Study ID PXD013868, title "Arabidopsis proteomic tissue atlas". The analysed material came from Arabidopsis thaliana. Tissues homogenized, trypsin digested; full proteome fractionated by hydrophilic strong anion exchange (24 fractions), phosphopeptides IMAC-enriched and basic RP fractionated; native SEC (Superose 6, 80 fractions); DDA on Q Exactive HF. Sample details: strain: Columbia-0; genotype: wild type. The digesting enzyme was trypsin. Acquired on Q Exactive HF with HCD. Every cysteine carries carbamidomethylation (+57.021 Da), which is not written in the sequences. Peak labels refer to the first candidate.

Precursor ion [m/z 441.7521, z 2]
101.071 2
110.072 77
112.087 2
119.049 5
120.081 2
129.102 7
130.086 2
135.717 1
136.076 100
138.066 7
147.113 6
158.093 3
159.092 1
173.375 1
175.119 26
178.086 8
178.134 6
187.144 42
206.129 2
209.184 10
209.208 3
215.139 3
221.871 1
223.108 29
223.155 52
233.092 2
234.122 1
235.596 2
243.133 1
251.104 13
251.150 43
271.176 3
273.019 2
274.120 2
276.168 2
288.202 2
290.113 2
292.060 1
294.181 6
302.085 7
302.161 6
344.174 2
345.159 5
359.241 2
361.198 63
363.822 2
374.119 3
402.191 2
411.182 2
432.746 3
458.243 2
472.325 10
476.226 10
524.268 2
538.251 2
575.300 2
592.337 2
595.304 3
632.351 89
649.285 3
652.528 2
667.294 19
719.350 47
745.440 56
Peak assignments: 110.072 -> imm. H; 112.087 -> imm. R-NH3; 158.093 -> y1-NH3; 175.119 -> y1; 223.155 -> a2; 251.150 -> b2; 271.176 -> y2-NH3; 274.120 -> internal LC; 288.202 -> y2; 345.159 -> internal CLA; 359.241 -> y3; 411.182 -> b3; 432.746 -> prec-H2O++; 458.243 -> internal LCLA; 472.325 -> y4; 524.268 -> b4; 595.304 -> b5; 632.351 -> y5; 745.440 -> y6
Peptide call: HLCLAIR
P(correct): 99%
Calculated mass: 881.4905 Da
Precursor mass error: -1.0 ppm
Share of listed intensity explained: 46%
Bond coverage: 6 of 6
Protein match: Probable histone H2A.5 (At5g27670, Q94F49)
Residues: 93-99
Measured neutral mass: 881.490 Da
Order not fixed by the main ion series: none